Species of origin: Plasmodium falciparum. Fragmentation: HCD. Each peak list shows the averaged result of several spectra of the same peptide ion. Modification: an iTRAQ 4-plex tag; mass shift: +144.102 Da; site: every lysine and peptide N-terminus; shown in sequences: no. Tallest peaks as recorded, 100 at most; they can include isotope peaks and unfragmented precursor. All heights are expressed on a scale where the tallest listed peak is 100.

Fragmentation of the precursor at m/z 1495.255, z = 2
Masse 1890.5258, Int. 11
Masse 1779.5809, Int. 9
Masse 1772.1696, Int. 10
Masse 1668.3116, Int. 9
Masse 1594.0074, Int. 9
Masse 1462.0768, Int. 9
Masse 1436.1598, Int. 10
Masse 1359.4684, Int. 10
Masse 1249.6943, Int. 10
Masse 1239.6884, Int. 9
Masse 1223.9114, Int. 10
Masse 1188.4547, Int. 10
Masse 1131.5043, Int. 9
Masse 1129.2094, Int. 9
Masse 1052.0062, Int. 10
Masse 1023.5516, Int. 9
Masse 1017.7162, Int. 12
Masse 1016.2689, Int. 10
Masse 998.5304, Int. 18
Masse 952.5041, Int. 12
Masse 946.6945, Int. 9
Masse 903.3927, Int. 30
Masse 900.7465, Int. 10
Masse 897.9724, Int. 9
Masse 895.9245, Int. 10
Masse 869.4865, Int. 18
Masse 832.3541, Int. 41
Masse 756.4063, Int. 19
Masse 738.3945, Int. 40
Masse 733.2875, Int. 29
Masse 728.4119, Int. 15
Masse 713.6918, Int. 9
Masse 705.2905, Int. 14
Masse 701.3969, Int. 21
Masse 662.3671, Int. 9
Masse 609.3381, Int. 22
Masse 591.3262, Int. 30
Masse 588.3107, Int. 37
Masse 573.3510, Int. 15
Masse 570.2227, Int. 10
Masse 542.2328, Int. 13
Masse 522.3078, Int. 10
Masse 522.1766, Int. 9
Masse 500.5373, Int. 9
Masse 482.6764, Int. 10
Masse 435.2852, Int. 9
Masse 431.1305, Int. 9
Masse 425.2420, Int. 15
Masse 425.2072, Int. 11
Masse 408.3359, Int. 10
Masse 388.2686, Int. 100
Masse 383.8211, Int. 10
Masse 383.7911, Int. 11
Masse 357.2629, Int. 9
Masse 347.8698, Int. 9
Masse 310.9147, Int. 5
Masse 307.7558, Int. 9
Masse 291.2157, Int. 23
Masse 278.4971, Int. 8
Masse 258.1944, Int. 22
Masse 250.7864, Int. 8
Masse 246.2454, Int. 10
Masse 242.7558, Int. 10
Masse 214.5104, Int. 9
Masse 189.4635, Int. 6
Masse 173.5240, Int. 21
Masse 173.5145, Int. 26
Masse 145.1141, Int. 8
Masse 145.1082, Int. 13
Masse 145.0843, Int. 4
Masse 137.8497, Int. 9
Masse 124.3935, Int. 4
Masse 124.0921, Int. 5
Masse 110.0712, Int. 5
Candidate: LYTSFIESVDALDNGINQYEGQPK
Conf.: high, 90%
Next best: -
Calculated monoisotopic mass: 2988.4960 Da | Intensity explained: 34% | Bond coverage: 9 of 23 | Residues the ladder does not order: Y2-T3, S8-E20, G21-Q22
Fragment annotation:
  291.2157 y1
  388.2686 y2
  573.3510 y4
  258.1944 b1
  522.3078 b3
  609.3381 b4
  756.4063 b5
  869.4865 b6
  998.5304 b7
  1052.0062 y18-18^2
  591.3262 b4-18
  738.3945 b5-18
  728.4119 a5
  145.1082 tag ion